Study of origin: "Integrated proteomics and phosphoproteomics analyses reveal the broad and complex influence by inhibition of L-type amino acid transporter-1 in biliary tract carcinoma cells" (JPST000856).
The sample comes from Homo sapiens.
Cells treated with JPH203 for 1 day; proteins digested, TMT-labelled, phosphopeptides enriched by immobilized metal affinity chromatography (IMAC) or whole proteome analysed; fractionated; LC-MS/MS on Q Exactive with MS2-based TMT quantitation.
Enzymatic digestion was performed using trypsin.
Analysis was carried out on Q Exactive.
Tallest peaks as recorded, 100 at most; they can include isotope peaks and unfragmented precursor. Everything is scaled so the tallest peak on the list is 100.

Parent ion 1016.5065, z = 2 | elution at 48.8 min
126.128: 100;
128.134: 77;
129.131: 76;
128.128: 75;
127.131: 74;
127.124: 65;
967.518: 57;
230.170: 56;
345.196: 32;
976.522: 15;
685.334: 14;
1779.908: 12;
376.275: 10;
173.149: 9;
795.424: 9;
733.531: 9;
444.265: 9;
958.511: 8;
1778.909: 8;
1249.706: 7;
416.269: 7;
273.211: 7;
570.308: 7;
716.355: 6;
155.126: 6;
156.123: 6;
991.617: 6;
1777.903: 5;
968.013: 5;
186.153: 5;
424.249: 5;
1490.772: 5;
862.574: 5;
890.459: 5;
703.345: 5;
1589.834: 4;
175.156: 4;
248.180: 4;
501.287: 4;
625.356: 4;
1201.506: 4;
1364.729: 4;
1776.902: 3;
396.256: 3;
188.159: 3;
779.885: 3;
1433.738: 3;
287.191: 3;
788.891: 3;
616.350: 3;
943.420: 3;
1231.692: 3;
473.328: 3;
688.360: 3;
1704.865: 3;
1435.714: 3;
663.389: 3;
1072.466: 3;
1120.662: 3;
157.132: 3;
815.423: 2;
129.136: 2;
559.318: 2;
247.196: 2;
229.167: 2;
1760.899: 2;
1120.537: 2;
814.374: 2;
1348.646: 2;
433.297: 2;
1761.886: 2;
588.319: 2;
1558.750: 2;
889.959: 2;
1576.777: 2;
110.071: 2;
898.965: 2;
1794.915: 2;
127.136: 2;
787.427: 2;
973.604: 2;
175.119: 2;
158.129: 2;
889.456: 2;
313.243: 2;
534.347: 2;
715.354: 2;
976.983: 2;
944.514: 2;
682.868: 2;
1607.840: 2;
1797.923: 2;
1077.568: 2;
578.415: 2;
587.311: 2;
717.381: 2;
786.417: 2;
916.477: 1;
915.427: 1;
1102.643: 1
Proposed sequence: (tmt)-DVGS(ph)DEEEEK(tmt)K(tmt)
Probability: 99%
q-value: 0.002; Neutral mass: 2030.998 Da
Peak identities:
tag reporter 126.128
tag reporter 127.124
tag reporter 127.131
tag reporter 127.136
tag reporter 128.128
tag reporter 128.134
tag reporter 129.131
tag reporter 129.136
whole tag 230.170
b1 345.196
y1 376.275
a2 416.269
b2 444.265
b3 501.287
b4-H3PO4 570.308
y6-H2O^2 616.350
y6^2 625.356
y7^2 682.868
b5-H3PO4 685.334
y8-H3PO4^2 717.381
y2 733.531
b10-H3PO4^2 779.885
y10-H3PO4^2 795.424
b6-H3PO4 814.374
y3 862.574
b7-H3PO4 943.420
precursor-H3PO4^2 967.518
precursor-H3PO4^2 M+1 968.013
y4-H2O 973.604
y4 991.617
b8-H3PO4 1072.466
y5-H2O 1102.643
y5 1120.662
b9-H3PO4 1201.506
y6-H2O 1231.692
y6 1249.706
y7 1364.729
y8-H3PO4 1433.738
y9-H3PO4 1490.772
b10-H3PO4 1558.750
y10-H3PO4 1589.834